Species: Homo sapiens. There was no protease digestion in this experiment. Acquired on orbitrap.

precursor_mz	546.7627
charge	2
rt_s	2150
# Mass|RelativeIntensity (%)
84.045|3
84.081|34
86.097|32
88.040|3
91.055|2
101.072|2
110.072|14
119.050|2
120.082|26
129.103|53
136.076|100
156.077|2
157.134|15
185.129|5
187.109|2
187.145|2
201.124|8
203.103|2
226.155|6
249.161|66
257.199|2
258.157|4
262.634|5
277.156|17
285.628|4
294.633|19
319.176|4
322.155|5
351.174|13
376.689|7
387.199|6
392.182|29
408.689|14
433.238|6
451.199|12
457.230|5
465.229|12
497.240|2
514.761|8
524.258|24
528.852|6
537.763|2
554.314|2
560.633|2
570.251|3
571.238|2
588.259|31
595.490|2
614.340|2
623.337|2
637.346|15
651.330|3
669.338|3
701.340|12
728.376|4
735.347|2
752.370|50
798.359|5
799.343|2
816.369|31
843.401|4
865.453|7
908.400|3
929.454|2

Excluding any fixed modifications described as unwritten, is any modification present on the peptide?
Yes: oxidation on M8.

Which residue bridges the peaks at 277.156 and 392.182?
Taking the difference yields 115.026, in agreement with aspartate (D), residue mass 115.027.

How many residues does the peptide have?
Length: 8 residues.

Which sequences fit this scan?
1. YLDIHERM[Oxidation]: high

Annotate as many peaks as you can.
y2 = 322.155, y3 = 451.199, y4 = 588.259, y4 2+ = 294.633, y5 = 701.340, y5 2+ = 351.174, y6 = 816.369, y6 2+ = 408.689, y7 = 929.454, y7 2+ = 465.229, b2 = 277.156, b3 = 392.182, y2-CH4SO = 258.157, y3-CH4SO = 387.199, y4-CH4SO = 524.258, y4-H2O = 570.251, y4-CH4SO 2+ = 262.634, y4-H2O 2+ = 285.628, y5-CH4SO = 637.346, y5-CH4SO 2+ = 319.176, y6-CH4SO = 752.370, y6-H2O = 798.359, y6-NH3 = 799.343, y6-CH4SO 2+ = 376.689, y7-CH4SO = 865.453, a2 = 249.161, precursor-CH4SO 2+ = 514.761, immonium E-H2O = 84.045, immonium L/I = 86.097, immonium D = 88.040, immonium H = 110.072, immonium Y = 136.076

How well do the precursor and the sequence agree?
By calculation the m/z is 546.7608, which means an error of +3.5 ppm.

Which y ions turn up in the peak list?
y2, y3, y4, y5, y6 and y7.

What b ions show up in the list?
b2 and b3.